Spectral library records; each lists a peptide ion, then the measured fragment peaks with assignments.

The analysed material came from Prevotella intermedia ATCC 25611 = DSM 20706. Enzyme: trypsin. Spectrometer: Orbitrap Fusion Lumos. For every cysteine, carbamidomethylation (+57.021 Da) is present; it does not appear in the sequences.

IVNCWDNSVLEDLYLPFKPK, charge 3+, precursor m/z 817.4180
107.9804 = 87;
120.9229 = 106;
122.1342 = 94;
127.1010 = 117;
129.1020 = 358 = y1-18;
129.1996 = 116;
132.0764 = 193;
136.0756 = 205 = immonium Y;
136.7561 = 121;
140.1388 = 105;
147.1128 = 220 = y1;
148.3165 = 123;
149.6524 = 102;
150.6806 = 120;
159.0916 = 221 = immonium W;
161.9366 = 107;
171.1131 = 163;
173.1288 = 177;
185.1648 = 835 = a2;
196.5639 = 141;
213.1597 = 346 = b2;
240.7118 = 148;
244.1655 = 352 = y2;
245.0764 = 138 = int(ED);
245.1286 = 255 = int(PF);
261.3867 = 124;
275.0806 = 274 = int(NC);
275.9210 = 130;
276.1706 = 183 = int(FK);
277.3299 = 146;
327.2020 = 165 = b3;
348.8222 = 145;
358.1617 = 203 = int(LED);
372.2598 = 163 = y3;
373.2233 = 514 = int(PFK);
388.8381 = 148;
432.9881 = 141;
445.5525 = 138;
488.6189 = 174;
514.0336 = 176;
616.3823 = 999 = y5;
707.1271 = 155;
729.4642 = 369 = y6;
802.3811 = 169;
892.5312 = 402 = y7;
951.8847 = 156;
983.3857 = 199;
1249.6929 = 290 = y10;
1250.6896 = 339 = y10 13C;
1362.7606 = 368 = y11
Probability: 99%

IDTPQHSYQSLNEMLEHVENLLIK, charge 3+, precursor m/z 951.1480
108.1379 = 148;
109.4449 = 137;
110.0711 = 548 = immonium H;
115.6941 = 116;
128.0948 = 145;
129.1020 = 540 = y1-18;
130.0862 = 399 = y1-17;
136.0756 = 435 = immonium Y;
141.1023 = 158;
147.1127 = 999 = y1;
154.8399 = 190;
163.2824 = 147;
175.1182 = 206;
176.9494 = 181;
178.2473 = 803;
197.7761 = 164;
201.1234 = 219 = a2;
224.0762 = 190;
226.1189 = 480 = int(PQ);
229.1183 = 425 = b2;
239.1142 = 232;
242.4675 = 184;
244.0933 = 299 = int(NE);
260.1971 = 608 = y2;
357.1781 = 211 = int(LNE);
363.1777 = 203 = int(PQH);
373.2817 = 191 = y3;
448.4031 = 192;
483.2938 = 543 = y8(2+);
510.7137 = 251;
534.7891 = 243;
579.2682 = 308 = b10(2+);
668.4830 = 227;
706.3906 = 213;
729.4512 = 436 = y6;
748.3481 = 212 = b13-18(2+);
757.3510 = 218 = b13(2+);
757.8522 = 328 = b13(2+) 13C;
828.5195 = 848 = y7;
835.4280 = 348;
841.4356 = 360;
842.0963 = 220;
875.4489 = 264;
945.4763 = 361 = prec-17(3+);
948.5194 = 305;
965.5801 = 717 = y8;
1018.9634 = 250;
1067.4854 = 223;
1069.9847 = 312;
1070.4874 = 454 = b9;
1081.5640 = 254;
1094.6215 = 493 = y9;
1126.0229 = 326;
1127.0264 = 546;
1149.5876 = 619;
1157.5208 = 361 = b10;
1175.5281 = 320;
1183.5457 = 642 = b20(2+);
1207.7120 = 298 = y10;
1240.0840 = 377 = b21(2+);
1240.5852 = 623 = b21(2+) 13C;
1296.6163 = 357 = b22(2+);
1512.2766 = 248;
1626.1414 = 218
Probability: 99%

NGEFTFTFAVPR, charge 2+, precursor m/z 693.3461
102.0548 = 156 = immonium E;
110.0712 = 86;
120.0807 = 254 = immonium F;
129.1022 = 88;
130.0862 = 58;
136.0757 = 222;
144.0767 = 72 = a2;
146.0964 = 54;
147.1129 = 139;
159.0918 = 66;
162.0914 = 115;
169.1335 = 40;
172.0717 = 447 = b2;
173.1285 = 56;
175.1191 = 96 = y1;
183.1496 = 41;
187.0715 = 44 = int(GE);
201.1242 = 40;
215.1394 = 47;
221.1287 = 58 = int(FT-28);
231.1131 = 79 = int(FT-18);
242.0775 = 112;
245.1648 = 68;
248.1607 = 43;
249.1239 = 86 = int(FT);
255.1459 = 76 = y2-17;
267.0619 = 70;
272.1722 = 527 = y2;
273.1600 = 77;
277.1187 = 41 = int(EF);
283.1039 = 65 = b3-18;
284.0883 = 161 = b3-17;
301.1149 = 712 = b3;
309.1602 = 481;
315.2032 = 54;
316.1315 = 45 = int(GEF-18);
322.1231 = 42;
334.1400 = 48 = int(GEF);
337.1552 = 190;
360.1570 = 46;
371.2402 = 114 = y3;
403.1600 = 53;
442.2783 = 212 = y4;
448.1810 = 47 = b4;
497.1857 = 51;
514.1935 = 61;
532.2046 = 45 = b5-17;
589.3467 = 287 = y5;
612.8232 = 141;
690.3947 = 602 = y6;
823.9232 = 42;
837.4630 = 663 = y7;
887.4839 = 193;
896.3878 = 71;
897.3854 = 79;
938.5114 = 822 = y8;
1047.5219 = 69;
1048.5187 = 110;
1067.5723 = 103 = y9-18;
1083.5181 = 66;
1084.5175 = 104;
1085.5793 = 999 = y9;
1214.6240 = 84 = y10;
1281.6296 = 49
Probability: 99%

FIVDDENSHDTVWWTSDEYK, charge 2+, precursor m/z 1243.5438
120.0806 = 272 = immonium F;
129.1022 = 201 = y1-18;
130.0649 = 104;
130.0862 = 160 = y1-17;
136.0756 = 214 = immonium Y;
147.1127 = 206 = y1;
159.0917 = 303 = immonium W;
168.0655 = 148;
178.2460 = 421;
200.1391 = 91;
233.1650 = 761 = a2;
245.0765 = 132 = int(DE);
253.0936 = 108 = int(HD);
261.1599 = 799 = b2;
274.1879 = 185;
310.1765 = 705 = y2;
330.1299 = 86 = int(VDD);
332.1089 = 192 = int(SDE);
421.2092 = 336 = y3-18;
433.1555 = 159 = int(TSDE);
439.2194 = 218 = y3;
448.1252 = 115;
490.1956 = 102 = int(WTSD);
554.2457 = 252 = y4;
603.3115 = 128;
641.2782 = 674 = y5;
688.3102 = 85;
692.4021 = 85;
742.3269 = 963 = y6;
840.3572 = 85;
898.3544 = 98;
928.4061 = 830 = y7;
968.3676 = 107;
995.3693 = 117;
1006.9181 = 105;
1013.3846 = 181;
1048.5315 = 273;
1057.4542 = 178 = b9;
1063.9294 = 172 = y17(2+);
1084.4452 = 86;
1096.4698 = 105 = y8-18;
1112.4531 = 133;
1113.4619 = 205 = y18(2+);
1114.4836 = 999 = y8;
1172.4839 = 278 = b10;
1213.5498 = 164 = y9;
1229.5111 = 101;
1235.0425 = 183 = prec-17(2+);
1255.5167 = 188 = b11-18;
1270.5397 = 106;
1273.5365 = 304 = b11;
1314.6033 = 239 = y10;
1328.5748 = 110;
1341.6604 = 133;
1344.6107 = 208 = a12;
1354.5879 = 297 = b12-18;
1372.5981 = 502 = b12;
1429.6274 = 241 = y11;
1514.6783 = 103;
1530.6840 = 122 = a13;
1558.6766 = 288 = b13;
1566.6847 = 186 = y12;
1567.6816 = 198 = y12 13C;
1744.7499 = 96 = b14
Probability: 99%

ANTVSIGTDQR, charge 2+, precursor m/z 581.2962
110.0711 = 19;
129.1021 = 61;
136.0755 = 32;
141.0658 = 41;
147.1129 = 27;
158.0922 = 31 = a2;
169.0608 = 53 = b2-17;
173.1283 = 105 = int(TV-28);
175.1187 = 47 = y1;
183.1130 = 24 = int(TV-18);
186.0872 = 214 = b2;
198.0873 = 16 = int(NT-18);
201.1233 = 48 = int(TV);
216.0978 = 37 = int(NT);
226.0820 = 21;
226.1187 = 18;
241.1293 = 37;
243.1099 = 19;
244.1653 = 18;
251.1144 = 16;
259.1401 = 20 = a3;
267.1169 = 16;
269.1245 = 295 = b3-18;
269.1610 = 18;
270.1092 = 23 = b3-17;
270.1435 = 22 = int(TVS-18);
286.1509 = 32 = y2-17;
287.1351 = 252 = b3;
288.1559 = 29 = int(TVS);
297.1562 = 24;
303.1776 = 407 = y2;
310.1759 = 26;
312.1913 = 16;
323.1719 = 34;
340.1981 = 72;
341.1822 = 48;
350.1819 = 27;
355.2336 = 21;
356.1575 = 20;
358.2081 = 28 = a4;
368.1934 = 101 = b4-18;
386.2035 = 33 = b4;
401.1789 = 15 = y3-17;
437.2155 = 27;
438.2000 = 22;
451.2310 = 27;
455.2241 = 38 = b5-18;
473.2372 = 22 = b5;
479.7511 = 60 = y9-18(2+);
519.2524 = 54 = y4;
523.2891 = 16;
550.3001 = 26;
558.2629 = 19 = y5-18;
559.2463 = 20 = y5-17;
572.2893 = 21 = prec-18(2+);
576.2739 = 482 = y5;
689.3574 = 195 = y6;
758.3788 = 21 = y7-18;
759.3655 = 23 = y7-17;
776.3896 = 999 = y7;
851.4759 = 20;
875.4578 = 240 = y8;
958.4908 = 20 = y9-18;
976.5049 = 175 = y9
Probability: 99%